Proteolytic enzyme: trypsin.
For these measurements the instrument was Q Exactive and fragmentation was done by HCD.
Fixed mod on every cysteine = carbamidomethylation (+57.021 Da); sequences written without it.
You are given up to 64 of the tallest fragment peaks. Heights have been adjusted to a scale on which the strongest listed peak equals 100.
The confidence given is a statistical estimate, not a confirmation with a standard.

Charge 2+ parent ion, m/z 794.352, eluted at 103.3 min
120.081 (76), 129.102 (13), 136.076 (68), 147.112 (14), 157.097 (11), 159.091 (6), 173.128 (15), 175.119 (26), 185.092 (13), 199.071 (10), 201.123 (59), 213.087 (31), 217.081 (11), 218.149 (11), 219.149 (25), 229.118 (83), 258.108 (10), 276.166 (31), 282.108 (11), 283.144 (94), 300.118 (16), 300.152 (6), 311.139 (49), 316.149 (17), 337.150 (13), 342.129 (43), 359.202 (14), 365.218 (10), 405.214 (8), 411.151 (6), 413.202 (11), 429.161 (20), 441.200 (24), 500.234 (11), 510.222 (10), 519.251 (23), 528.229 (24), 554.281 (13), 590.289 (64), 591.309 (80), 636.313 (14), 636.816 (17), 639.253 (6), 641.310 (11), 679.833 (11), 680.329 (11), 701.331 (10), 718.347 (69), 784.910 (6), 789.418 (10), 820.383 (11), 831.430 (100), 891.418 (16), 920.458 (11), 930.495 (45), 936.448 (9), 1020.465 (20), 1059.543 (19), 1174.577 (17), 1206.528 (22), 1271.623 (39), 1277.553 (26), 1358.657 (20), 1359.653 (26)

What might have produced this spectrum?
FYAGEEANDPEFAK [confident, 99%]

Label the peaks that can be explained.
120.081 [Imm-F] | 129.102 [y1-H2O] | 136.076 [Imm-Y] | 147.112 [y1] | 201.123 [y2-NH3] | 218.149 [y2] | 258.108 [internal-AGE] | 283.144 [a2] | 311.139 [b2] | 342.129 [internal-DPE] | 365.218 [y3] | 591.309 [y5] | 820.383 [y7] | 891.418 [y8] | 1020.465 [y9] | 1206.528 [y11] | 1277.553 [y12]
Likely also present: VESPDEVLQANETR, 2+, precursor 793.89. Ions: 175.119 [y1] | 229.118 [b2] | 276.166 [y2] | 316.149 [b3] | 413.202 [b4] | 519.251 [y4] | 528.229 [b5] | 590.289 [y5] | 718.347 [y6] | 831.430 [y7] | 930.495 [y8] | 1059.543 [y9] | 1271.623 [y11] | 1358.657 [y12]